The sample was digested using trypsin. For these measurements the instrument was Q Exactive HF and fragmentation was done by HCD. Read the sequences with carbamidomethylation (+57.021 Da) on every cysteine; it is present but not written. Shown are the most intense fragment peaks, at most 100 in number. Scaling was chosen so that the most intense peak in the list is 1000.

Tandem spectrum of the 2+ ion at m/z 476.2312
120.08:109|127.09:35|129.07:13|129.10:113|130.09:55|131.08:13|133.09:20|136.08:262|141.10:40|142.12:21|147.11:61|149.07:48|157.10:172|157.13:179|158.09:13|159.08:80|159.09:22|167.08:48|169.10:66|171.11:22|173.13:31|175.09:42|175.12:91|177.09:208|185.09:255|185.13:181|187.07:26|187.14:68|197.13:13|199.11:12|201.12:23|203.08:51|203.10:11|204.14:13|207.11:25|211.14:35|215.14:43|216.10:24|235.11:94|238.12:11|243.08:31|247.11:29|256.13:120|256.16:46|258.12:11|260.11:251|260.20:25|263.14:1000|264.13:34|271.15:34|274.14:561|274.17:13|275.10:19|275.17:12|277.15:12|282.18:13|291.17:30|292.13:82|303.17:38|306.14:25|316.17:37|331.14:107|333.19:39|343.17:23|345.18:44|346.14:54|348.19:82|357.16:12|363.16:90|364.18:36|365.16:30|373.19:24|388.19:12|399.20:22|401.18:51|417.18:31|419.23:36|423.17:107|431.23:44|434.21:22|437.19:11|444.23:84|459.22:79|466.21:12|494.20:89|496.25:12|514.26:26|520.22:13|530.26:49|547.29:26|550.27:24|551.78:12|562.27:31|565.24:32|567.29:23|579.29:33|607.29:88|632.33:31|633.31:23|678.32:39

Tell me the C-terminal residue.
Alanine [A].

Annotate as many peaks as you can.
177.09  y2 +SA
274.14  y3 +P
345.18  y4 +A
185.13  b2 +LA
316.17  b3 +M
444.23  b4 +Q
607.29  b5 +Y
678.32  b6 +A
159.08  y2-H2O
256.13  y3-H2O
157.13  a2
579.29  a5
331.14  AMQ internal
363.16  QYA internal
423.17  MQY internal
494.20  AMQY internal
136.08  Y immonium

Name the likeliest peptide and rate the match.
LAMQYAPSA
Match probability: 0.99

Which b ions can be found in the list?
b2, b3, b4, b5 and b6.

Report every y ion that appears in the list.
y2, y3 and y4.

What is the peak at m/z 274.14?
Ion: y3. m/z: 274.14. Corresponds to the last 3 residues (PSA), charge 1+.